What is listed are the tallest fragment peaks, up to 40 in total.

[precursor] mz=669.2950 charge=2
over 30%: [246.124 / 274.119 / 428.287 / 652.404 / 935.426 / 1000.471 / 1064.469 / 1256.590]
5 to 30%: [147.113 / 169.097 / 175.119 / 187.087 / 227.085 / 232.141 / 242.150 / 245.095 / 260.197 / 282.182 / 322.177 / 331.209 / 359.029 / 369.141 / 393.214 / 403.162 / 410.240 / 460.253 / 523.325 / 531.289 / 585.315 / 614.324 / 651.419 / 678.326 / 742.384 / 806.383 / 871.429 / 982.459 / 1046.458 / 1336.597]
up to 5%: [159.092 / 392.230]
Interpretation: SWEEQM[Oxidation]AEVGR 99%
PTMs: oxidation on M6
Precursor mass error: +2.8 ppm
Bond coverage: 9 of 10
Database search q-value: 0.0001
Labelled peaks: 159.092 = immonium W | 175.119 = y1 | 232.141 = y2 | 246.124 = a2 | 274.119 = b2 | 331.209 = y3 | 403.162 = b3 | 460.253 = y4 | 531.289 = y5 | 614.324 = y6-CH4SO | 678.326 = y6 | 742.384 = y7-CH4SO | 806.383 = y7 | 871.429 = y8-CH4SO | 935.426 = y8 | 1000.471 = y9-CH4SO | 1046.458 = y9-H2O | 1064.469 = y9

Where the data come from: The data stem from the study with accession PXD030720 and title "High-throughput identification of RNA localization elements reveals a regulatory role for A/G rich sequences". Biological source: Mus musculus. Conditions of this sample: material: RNA pull-down eluate from differentiated neuronal cell lysate; extract: desthiobiotinylated RNA affinity purification. Digestion of the proteins employed trypsin. Instrument = Q Exactive HF. Peaks come from MaxQuant's processed lists, in which most multiply charged fragments are given as 1+.